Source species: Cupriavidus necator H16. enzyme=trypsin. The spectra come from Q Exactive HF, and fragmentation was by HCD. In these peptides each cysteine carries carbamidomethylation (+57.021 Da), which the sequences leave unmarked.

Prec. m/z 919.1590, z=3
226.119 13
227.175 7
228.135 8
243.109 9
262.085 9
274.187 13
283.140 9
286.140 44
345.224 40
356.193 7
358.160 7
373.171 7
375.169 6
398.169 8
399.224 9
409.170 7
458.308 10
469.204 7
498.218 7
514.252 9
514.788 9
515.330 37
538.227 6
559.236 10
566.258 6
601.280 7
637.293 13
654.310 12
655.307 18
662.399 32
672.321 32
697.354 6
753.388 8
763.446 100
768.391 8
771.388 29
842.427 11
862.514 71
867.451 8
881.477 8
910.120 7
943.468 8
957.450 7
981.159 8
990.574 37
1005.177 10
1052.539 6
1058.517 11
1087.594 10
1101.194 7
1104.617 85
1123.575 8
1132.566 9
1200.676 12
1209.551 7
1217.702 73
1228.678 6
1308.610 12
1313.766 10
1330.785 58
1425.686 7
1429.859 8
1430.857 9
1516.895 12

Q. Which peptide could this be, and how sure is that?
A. GVEIDSAVADGPQSVILNQVTFGIAVR
Probability: 0.99

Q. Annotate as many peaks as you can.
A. 763.45 = y7 | 1104.62 = y10 | 1217.70 = y11 | 862.51 = y8 | 1330.79 = y12 | 286.14 = b3 | 345.22 = y3 | 515.33 = y5 | 990.57 = y9 | 662.40 = y6 | 672.32 = b7 | 771.39 = b8 | 274.19 = y2 | 226.12 = int(PQ) | 1200.68 = y11-NH3 | 654.31 = b7-H2O | 1516.90 = y14 | 1308.61 = b14-H2O | 842.43 = b9 | 1087.59 = y10-NH3 | 1313.77 = y12-NH3 | 458.31 = y4 | 399.22 = b4 | 283.14 = int(GPQ) | 514.25 = b5 | 1430.86 = y13+i | 243.11 = int(NQ) | 1429.86 = y13 | 228.14 = int(LN) | 398.17 = int(DGPQ) | 957.45 = b10 | 373.17 = int(DSAV) | 358.16 = int(EID) | 601.28 = b6 | 356.19 = int(LNQ) | 227.18 = int(IL) | 1425.69 = b15

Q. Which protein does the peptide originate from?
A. Aspartate carbamoyltransferase catalytic subunit (pyrB, Q0K7N2), residues 285 to 311.

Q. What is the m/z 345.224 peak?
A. At m/z 345.224: y3, corresponding to the last 3 residues (AVR), charge 1+.